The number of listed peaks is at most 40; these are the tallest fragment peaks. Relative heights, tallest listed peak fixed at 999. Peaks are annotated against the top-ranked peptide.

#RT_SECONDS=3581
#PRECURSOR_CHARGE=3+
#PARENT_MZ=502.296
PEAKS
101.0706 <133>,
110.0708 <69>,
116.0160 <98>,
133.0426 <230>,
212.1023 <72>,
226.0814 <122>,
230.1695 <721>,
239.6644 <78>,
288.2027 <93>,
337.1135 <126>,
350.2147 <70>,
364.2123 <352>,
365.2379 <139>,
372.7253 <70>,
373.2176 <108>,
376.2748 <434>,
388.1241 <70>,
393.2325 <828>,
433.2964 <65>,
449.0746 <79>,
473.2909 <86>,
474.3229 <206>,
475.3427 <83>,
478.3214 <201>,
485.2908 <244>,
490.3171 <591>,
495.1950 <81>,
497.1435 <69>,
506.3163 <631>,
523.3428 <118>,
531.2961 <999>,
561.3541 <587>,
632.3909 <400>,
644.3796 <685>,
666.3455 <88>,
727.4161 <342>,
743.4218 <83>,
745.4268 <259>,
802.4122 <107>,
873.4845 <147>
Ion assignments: y1 +K[+229.1629] = 376.2748; y2 +N = 490.3171; y3 +A = 561.3541; y4 +A = 632.3909; b3 +[+229.1629]-VSD = 531.2961; b4 +L = 644.3796; b5 +T = 745.4268; b6 +Q = 873.4845; y2-NH3 = 473.2909; y5-NH3 = 743.4218; b5-H2O = 727.4161; Imm-Q = 101.0706; tag ion = 230.1695
Best match: [+229.1629]-VSDLTQAANK[+229.1629]
Chance of being right: 99%
Mods: a TMT 6/10/11-plex tag on the N-terminus and a TMT 6/10/11-plex tag on K10
Chemical formula: C59[13C]8H115N15[15N]2O21
Bonds covered: 7 of 9
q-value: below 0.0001

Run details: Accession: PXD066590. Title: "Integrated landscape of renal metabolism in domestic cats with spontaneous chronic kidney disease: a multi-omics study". The specimen is from Felis catus. Experimental condition: material: kidney cortex. Enzyme used for proteolysis: trypsin. These spectra were measured on Orbitrap Fusion Lumos.